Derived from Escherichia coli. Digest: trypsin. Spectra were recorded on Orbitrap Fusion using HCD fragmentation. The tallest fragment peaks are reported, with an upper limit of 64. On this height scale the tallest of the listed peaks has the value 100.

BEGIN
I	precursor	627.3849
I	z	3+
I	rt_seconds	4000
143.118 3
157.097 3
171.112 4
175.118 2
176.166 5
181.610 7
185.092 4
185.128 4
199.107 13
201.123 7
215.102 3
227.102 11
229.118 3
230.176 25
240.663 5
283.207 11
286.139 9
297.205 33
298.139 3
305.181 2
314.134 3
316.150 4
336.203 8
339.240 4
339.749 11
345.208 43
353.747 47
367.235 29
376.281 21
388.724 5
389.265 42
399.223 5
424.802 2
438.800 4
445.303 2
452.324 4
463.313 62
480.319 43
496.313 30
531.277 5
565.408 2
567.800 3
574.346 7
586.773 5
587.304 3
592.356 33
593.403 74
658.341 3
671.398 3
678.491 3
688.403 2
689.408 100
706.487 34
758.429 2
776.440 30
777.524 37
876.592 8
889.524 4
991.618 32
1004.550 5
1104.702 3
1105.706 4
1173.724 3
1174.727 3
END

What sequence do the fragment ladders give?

The 3+ precursor ion, m/z 627.3849, has neutral mass 1879.133 Da.

Series: y; read from: C-terminus; start: water plus a proton (19.018):
y1 376.281: +357.263 = K(+229.16)
y2 463.313: +87.032 = S
y3 592.356: +129.043 = E
y4 689.408: +97.052 = P
y5 776.440: +87.032 = S
y6 889.524: +113.084 = L/I
y7 1004.550: +115.026 = D
Remainder from the last y ion to MH+: 875.59 = residues not identified by this step

Take a proton (1.007) as the start and read the b series from the N-terminus:
b1 367.235: +366.228 = H with the terminal +229.16
b2 480.319: +113.084 = L/I
b3 593.403: +113.084 = L/I
b4 706.487: +113.084 = L/I
b5 777.524: +71.037 = A
b6 876.592: +99.068 = V
b7 991.618: +115.026 = D
b8 1104.702: +113.084 = L/I

Peptide matched to the spectrum: [TMT6plex]-HILIAVDLSPESK[TMT6plex], computed mass 1879.118 Da. The ladders do not distinguish L from I.

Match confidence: near certain, 99%
Matched peaks:
y1+ +K[TMT6plex]	376.28
y2+ +S	463.31
y3+ +E	592.36
y4+ +P	689.41
y4++	345.21
y5+ +S	776.44
y5++	388.72
y6+ +L	889.52
y7+ +D	1004.55
b1+ +[TMT6plex]-H	367.24
b2+ +I	480.32
b2++	240.66
b3+ +L	593.40
b3++	297.21
b4+ +I	706.49
b4++	353.75
b5+ +A	777.52
b5++	389.27
b6+ +V	876.59
b6++	438.80
b7+ +D	991.62
b7++	496.31
b8+ +L	1104.70
y2-H2O+	445.30
y3-H2O+	574.35
y4-H2O+	671.40
y4-H2O++	336.20
y5-H2O+	758.43
b9-H2O+	1173.72
a1+	339.24
a2+	452.32
a3+	565.41
a4+	678.49
int(AV-CO)	143.12
int(SP-CO)	157.10
int(AV)	171.11
int(SP)	185.09
int(IA)	185.13
int(PE-CO)	199.11
int(LS)	201.12
int(VD)	215.10
int(PE)	227.10
int(DL)	229.12
int(AVD)	286.14
int(DLS-H2O)	298.14
int(DLS)	316.15
b9-H2O+ M+1	1174.73